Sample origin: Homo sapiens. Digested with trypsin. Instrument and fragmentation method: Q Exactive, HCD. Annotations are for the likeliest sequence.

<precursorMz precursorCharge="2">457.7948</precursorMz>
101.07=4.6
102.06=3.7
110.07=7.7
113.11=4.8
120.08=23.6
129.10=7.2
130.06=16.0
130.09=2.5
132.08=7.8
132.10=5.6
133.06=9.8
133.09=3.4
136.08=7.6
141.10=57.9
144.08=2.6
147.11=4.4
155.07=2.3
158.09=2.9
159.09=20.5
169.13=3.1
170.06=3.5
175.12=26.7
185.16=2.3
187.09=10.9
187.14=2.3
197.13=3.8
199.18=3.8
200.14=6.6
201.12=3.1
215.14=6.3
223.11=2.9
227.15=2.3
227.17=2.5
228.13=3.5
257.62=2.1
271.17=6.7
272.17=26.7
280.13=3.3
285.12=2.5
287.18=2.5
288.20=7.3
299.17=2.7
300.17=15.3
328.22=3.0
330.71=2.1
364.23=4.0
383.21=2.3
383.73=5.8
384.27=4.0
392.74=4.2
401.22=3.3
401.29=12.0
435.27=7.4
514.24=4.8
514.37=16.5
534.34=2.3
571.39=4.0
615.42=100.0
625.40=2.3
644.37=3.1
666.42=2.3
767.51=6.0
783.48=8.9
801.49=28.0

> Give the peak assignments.
175.12: y1+ +R
288.20: y2+ +L
401.29: y3+ +I
514.37: y4+ +I
615.42: y5+ +T
801.49: y6+ +W
300.17: b2+ +IW
401.22: b3+ +T
158.09: y1-NH3+
271.17: y2-NH3+
783.48: y6-H2O+
392.74: y6-NH3++
383.21: b3-H2O+
272.17: a2+
187.14: TI-CO internal
197.13: TI-H2O internal
199.18: II-CO internal
215.14: TI internal
227.17: II internal
328.22: TII internal
159.09: imm(W)

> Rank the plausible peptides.
#1 IWTIILR: 0.99

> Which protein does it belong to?
Spectrin beta chain, erythrocytic (SPTB, P11277), residues 150 to 156 (shared; other genes: 5).

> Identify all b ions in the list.
b2 and b3.

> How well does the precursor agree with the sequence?
Theoretical m/z = 457.7947, thus error = +0.1 ppm.

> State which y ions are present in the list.
y1, y2, y3, y4, y5 and y6.